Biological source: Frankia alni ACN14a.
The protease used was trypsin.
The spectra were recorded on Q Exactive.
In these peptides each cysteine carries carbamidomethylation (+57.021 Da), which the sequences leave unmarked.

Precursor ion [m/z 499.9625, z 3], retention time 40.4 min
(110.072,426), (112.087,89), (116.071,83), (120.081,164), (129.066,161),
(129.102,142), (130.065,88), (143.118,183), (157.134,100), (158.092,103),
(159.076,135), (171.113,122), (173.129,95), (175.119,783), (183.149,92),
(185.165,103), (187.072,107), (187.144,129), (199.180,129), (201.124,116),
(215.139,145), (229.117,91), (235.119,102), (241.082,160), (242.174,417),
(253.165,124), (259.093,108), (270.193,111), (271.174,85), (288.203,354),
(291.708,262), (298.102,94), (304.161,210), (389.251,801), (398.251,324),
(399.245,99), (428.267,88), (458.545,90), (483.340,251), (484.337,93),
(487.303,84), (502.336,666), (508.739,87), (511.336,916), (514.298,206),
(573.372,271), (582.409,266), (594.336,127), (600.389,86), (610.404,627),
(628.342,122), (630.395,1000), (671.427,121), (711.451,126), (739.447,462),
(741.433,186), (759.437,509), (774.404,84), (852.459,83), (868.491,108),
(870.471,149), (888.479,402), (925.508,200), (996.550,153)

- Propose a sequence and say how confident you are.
  LRQLVEEGALTLR
Probability correct: 0.99

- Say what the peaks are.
  immonium R-NH3 = 112.087 | int GA = 129.066 | y1-NH3 = 158.092 | int EG-CO = 159.076 | y1 = 175.119 | int EG = 187.072 | int LT-CO = 187.144 | int VE-CO = 201.124 | int LT = 215.139 | int VE = 229.117 | int EE-H2O = 241.082 | b2-NH3 = 253.165 | int EE = 259.093 | b2 = 270.193 | y2-NH3 = 271.174 | y2 = 288.203 | y3 = 389.251 | b3 = 398.251 | a4 = 483.340 | y4 = 502.336 | b4 = 511.336 | y5 = 573.372 | a5 = 582.409 | b5 = 610.404 | y6 = 630.395 | a6 = 711.451 | b6 = 739.447 | y7-H2O = 741.433 | y7 = 759.437 | b7 = 868.491 | y8-H2O = 870.471 | y8 = 888.479 | b8 = 925.508 | b9 = 996.550